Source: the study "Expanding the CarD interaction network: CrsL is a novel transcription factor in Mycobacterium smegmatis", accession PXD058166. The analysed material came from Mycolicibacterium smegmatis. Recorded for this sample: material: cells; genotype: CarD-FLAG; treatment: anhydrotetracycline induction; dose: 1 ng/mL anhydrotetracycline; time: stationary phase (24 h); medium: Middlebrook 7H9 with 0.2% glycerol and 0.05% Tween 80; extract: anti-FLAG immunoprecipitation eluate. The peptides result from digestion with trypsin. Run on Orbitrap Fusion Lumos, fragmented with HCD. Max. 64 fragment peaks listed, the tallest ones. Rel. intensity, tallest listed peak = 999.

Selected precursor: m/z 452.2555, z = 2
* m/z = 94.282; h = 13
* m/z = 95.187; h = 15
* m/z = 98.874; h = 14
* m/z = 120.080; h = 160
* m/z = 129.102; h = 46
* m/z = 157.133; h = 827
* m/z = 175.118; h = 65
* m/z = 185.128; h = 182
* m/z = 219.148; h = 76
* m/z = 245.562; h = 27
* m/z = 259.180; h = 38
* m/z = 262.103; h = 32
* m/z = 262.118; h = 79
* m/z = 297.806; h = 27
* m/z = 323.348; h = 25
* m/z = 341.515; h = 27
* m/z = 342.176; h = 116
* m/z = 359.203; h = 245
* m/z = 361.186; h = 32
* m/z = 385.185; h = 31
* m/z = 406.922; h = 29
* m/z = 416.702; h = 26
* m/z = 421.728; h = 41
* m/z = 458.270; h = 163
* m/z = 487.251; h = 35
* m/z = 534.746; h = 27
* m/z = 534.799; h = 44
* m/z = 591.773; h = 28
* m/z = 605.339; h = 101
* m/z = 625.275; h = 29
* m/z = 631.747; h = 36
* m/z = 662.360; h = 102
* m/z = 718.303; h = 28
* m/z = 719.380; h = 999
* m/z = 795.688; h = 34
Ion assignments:
- 175.118: y1
- 359.203: y3
- 458.270: y4
- 605.339: y5
- 662.360: y6
- 719.380: y7
- 185.128: b2
- 342.176: y3-NH3
- 157.133: a2
- 262.118: int(GGF)
- 361.186: int(GGFV)
- 120.080: F immonium
Ranking: {"ALGGFVPSR": "99%"}
Molecular formula: C41H66N12O11 | Monoisotopic mass: 902.4974 Da | Matched intensity: 81% | Cleavages seen: 6 of 8 | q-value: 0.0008 | Source protein: Pyruvate dehydrogenase E1 component (aceE, A0R0B0) | Position in protein: 491-499 | Protein's organism: Mycolicibacterium smegmatis